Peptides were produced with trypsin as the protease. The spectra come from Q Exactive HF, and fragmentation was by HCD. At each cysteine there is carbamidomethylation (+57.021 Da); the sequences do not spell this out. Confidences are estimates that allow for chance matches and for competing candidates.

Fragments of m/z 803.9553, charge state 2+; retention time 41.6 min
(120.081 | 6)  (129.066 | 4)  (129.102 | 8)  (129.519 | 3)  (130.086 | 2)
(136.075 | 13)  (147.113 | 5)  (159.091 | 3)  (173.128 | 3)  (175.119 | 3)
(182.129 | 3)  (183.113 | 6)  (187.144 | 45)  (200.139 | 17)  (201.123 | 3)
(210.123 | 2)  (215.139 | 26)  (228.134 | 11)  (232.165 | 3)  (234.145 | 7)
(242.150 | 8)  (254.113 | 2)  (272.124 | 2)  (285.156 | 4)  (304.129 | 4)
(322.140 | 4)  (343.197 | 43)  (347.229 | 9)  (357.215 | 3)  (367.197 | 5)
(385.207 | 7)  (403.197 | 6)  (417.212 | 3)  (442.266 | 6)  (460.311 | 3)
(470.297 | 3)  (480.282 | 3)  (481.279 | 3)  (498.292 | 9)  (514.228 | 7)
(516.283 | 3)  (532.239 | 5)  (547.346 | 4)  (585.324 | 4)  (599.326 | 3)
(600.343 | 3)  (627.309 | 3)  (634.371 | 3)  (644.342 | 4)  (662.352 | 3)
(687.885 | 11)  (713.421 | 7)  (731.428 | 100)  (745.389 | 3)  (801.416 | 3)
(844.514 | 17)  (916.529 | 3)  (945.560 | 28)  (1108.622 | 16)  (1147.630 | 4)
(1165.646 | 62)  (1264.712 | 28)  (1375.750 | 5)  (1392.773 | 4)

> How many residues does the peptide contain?
Residue count: 15.

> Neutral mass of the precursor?
1605.896 Da, from (m/z − 1.00728) × 2.

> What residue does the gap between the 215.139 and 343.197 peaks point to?
Spacing 128.058 -> glutamine (Q), residue mass 128.059.

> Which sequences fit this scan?
TLQVGYTIPSSILSK, very high

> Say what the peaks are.
147.113 -> y1+ +K | 234.145 -> y2+ +S | 347.229 -> y3+ +L | 460.311 -> y4+ +I | 547.346 -> y5+ +S | 634.371 -> y6+ +S | 731.428 -> y7+ +P | 844.514 -> y8+ +I | 945.560 -> y9+ +T | 1108.622 -> y10+ +Y | 1165.646 -> y11+ +G | 1264.712 -> y12+ +V | 1392.773 -> y13+ +Q | 215.139 -> b2+ +TL | 343.197 -> b3+ +Q | 442.266 -> b4+ +V | 662.352 -> b6+ +GY | 129.102 -> y1-H2O+ | 130.086 -> y1-NH3+ | 713.421 -> y7-H2O+ | 357.215 -> y7-H2O++ | 1147.630 -> y11-H2O+ | 1375.750 -> y13-NH3+ | 687.885 -> y13-H2O++ | 481.279 -> b5-H2O+ | 644.342 -> b6-H2O+ | 745.389 -> b7-H2O+ | 187.144 -> a2+ | 173.128 -> int. SI-CO | 183.113 -> int. SI-H2O | 200.139 -> int. QV-CO | 201.123 -> int. SI | 228.134 -> int. QV | 242.150 -> int. LQ | 254.113 -> int. PSS-H2O | 272.124 -> int. PSS | 285.156 -> int. QVG | 304.129 -> int. GYT-H2O | 322.140 -> int. GYT | 385.207 -> int. IPSS | 498.292 -> int. PSSIL | 585.324 -> int. PSSILS | 136.075 -> imm. Y

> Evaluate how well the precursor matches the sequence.
Against the calculated m/z of 803.9562, the error is -1.1 ppm.

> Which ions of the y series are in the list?
y1, y2, y3, y4, y5, y6, y7, y8, y9, y10, y11, y12 and y13.

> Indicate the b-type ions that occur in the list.
b2, b3, b4 and b6.